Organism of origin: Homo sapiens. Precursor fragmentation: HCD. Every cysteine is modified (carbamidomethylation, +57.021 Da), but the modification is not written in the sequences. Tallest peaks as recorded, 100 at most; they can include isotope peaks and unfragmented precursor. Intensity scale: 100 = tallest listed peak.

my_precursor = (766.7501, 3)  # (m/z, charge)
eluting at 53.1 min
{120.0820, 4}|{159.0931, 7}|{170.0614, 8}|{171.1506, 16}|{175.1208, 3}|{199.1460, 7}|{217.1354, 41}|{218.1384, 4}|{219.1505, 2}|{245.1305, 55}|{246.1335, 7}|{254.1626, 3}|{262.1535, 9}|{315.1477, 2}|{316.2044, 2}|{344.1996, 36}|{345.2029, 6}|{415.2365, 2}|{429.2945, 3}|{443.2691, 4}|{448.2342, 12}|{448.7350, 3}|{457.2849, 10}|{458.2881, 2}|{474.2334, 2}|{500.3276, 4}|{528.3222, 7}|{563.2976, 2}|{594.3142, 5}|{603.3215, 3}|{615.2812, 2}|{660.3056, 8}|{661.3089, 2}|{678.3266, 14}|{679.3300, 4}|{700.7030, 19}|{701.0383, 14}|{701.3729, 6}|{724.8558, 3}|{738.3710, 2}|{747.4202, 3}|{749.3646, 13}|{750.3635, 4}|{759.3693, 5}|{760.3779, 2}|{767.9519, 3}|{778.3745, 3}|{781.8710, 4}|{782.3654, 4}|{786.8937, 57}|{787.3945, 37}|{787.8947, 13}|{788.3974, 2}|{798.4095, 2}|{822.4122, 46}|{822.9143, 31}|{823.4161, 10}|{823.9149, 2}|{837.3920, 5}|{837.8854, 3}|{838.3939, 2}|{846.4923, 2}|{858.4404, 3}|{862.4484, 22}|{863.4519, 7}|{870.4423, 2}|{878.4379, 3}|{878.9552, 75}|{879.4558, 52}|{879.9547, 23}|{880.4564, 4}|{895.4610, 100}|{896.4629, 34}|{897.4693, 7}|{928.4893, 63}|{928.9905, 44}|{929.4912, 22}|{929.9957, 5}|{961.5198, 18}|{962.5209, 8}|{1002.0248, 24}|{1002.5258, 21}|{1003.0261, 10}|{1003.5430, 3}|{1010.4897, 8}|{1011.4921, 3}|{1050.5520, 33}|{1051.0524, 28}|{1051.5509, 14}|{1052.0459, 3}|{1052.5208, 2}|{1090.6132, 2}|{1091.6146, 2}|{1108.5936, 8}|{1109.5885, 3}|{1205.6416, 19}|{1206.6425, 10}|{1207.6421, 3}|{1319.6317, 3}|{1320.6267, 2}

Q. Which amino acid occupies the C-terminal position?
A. It is arginine (R).

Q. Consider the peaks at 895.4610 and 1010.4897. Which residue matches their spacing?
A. Spacing 115.0287 -> aspartate (D), residue mass 115.0269.

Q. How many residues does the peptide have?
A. 21 amino acid residues.

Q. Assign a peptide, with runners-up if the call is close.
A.
  VVPFVLAPRPPDDPGFGPHQR: very strong, 99%

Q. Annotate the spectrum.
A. 120.0820 F immonium, 171.1506 a_2, 175.1208 y_1, 199.1460 b_2, 217.1354 internal-PF-CO, 218.1384 internal-PF-CO 13C, 245.1305 internal-PF, 246.1335 internal-PF 13C, 254.1626 internal-PR, 344.1996 internal-VPF, 345.2029 internal-VPF 13C, 443.2691 b_4, 448.2342 y_8 2+, 448.7350 y_8 2+ 13C, 457.2849 internal-PFVL, 458.2881 internal-PFVL 13C, 528.3222 internal-PFVLA, 563.2976 internal-PRPPD, 594.3142 y_5, 678.3266 internal-PRPPDD, 679.3300 internal-PRPPDD 13C, 700.7030 y_19 3+, 701.0383 y_19 3+ 13C, 701.3729 y_19 3+ 13C2, 738.3710 y_13 2+, 778.3745 y_14-NH3 2+, 786.8937 y_14 2+, 787.3945 y_14 2+ 13C, 787.8947 y_14 2+ 13C2, 788.3974 y_14 2+ 13C3, 798.4095 y_7, 822.4122 y_15 2+, 822.9143 y_15 2+ 13C, 823.4161 y_15 2+ 13C2, 823.9149 y_15 2+ 13C3, 870.4423 y_16-NH3 2+, 878.4379 y_8-NH3, 878.9552 y_16 2+, 879.4558 y_16 2+ 13C, 879.9547 y_16 2+ 13C2, 880.4564 y_16 2+ 13C3, 895.4610 y_8, 896.4629 y_8 13C, 897.4693 y_8 13C2, 928.4893 y_17 2+, 928.9905 y_17 2+ 13C, 929.4912 y_17 2+ 13C2, 929.9957 y_17 2+ 13C3, 1002.0248 y_18 2+, 1002.5258 y_18 2+ 13C, 1003.0261 y_18 2+ 13C2, 1010.4897 y_9, 1011.4921 y_9 13C, 1050.5520 y_19 2+, 1051.0524 y_19 2+ 13C, 1051.5509 y_19 2+ 13C2, 1052.0459 y_19 2+ 13C3, 1319.6317 y_12, 1320.6267 y_12 13C